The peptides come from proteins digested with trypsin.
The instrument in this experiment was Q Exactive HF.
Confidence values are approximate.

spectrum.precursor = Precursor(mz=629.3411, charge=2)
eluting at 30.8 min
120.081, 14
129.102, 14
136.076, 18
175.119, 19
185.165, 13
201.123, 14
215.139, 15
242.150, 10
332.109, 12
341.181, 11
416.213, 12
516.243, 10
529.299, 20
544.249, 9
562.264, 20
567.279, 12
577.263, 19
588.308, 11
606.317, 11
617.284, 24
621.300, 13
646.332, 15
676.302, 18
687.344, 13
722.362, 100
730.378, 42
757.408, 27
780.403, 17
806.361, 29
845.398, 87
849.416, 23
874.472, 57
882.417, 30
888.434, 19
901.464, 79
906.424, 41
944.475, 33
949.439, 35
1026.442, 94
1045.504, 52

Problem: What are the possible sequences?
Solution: LVTVDLTPEDR
Assignment confidence: 0.90

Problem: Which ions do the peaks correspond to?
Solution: 845.40: y7+, 1045.50: y9+, 730.38: y6+, 944.48: y8+, 617.28: y5+, 175.12: y1+, 185.17: a2+, 516.24: y4+